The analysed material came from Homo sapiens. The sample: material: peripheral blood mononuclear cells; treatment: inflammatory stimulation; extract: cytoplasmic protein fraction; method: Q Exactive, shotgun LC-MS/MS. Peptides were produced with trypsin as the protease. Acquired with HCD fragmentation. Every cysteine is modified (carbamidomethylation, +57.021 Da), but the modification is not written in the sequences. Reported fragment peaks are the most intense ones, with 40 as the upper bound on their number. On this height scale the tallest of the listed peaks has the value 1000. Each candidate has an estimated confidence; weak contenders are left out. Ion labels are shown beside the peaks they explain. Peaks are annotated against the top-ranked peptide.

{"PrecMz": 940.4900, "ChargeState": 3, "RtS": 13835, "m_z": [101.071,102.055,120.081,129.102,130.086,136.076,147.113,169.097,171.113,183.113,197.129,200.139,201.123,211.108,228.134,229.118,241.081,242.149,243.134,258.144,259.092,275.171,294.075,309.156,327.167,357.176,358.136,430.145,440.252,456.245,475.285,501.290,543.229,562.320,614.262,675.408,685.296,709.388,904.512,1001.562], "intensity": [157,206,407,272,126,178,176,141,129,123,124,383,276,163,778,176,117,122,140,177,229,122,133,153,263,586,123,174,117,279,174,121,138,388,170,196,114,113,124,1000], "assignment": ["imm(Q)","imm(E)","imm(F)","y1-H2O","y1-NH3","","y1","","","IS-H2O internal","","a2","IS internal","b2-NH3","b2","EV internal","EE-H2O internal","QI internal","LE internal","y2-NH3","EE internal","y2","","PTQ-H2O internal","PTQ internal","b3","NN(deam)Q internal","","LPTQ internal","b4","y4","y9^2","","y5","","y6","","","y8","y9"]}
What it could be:
1. NLEVLNFFNN(deam)QIEELPTQISSLQK (confidence 0.20)
2. NLEVLN(deam)FFNNQIEELPTQISSLQK (confidence 0.20)
3. NLEVLNFFN(deam)NQIEELPTQISSLQK (confidence 0.15)
4. NLEVLNFFNNQ(deam)IEELPTQISSLQK (confidence 0.15)
Neutral mass: 2818.448 Da